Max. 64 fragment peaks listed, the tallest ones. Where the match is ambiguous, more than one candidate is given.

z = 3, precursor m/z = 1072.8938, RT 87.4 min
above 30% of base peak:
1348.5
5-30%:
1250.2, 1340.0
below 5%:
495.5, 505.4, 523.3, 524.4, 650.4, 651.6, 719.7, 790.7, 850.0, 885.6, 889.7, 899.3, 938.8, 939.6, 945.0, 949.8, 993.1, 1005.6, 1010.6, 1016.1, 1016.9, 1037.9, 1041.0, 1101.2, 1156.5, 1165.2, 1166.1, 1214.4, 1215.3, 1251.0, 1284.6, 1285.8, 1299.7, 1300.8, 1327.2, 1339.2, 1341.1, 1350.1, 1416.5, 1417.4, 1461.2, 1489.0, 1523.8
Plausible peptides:
  AVAGSHPVAVQC[+71.0371]QEAQLVVTVHRDLFGTGR [very low, 35%]
Annotated peaks: 523.3 b6+, 524.4 b6+ M+1, 650.4 y6+, 651.6 y6+ M+1, 1214.4 y21++, 1299.7 y23++

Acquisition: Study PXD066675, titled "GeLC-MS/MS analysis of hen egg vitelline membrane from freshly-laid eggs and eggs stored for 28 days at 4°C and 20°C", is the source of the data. Sampled organism(s): Gallus gallus. Experimental condition: strain: Lohmann Tradition laying hens; material: egg vitelline membrane; time: 28 days storage; treatment: storage at 20 °C. Protein cleavage by trypsin. Instrument = LTQ Orbitrap Velos. The fragment scans are low resolution (about ±0.5 m/z).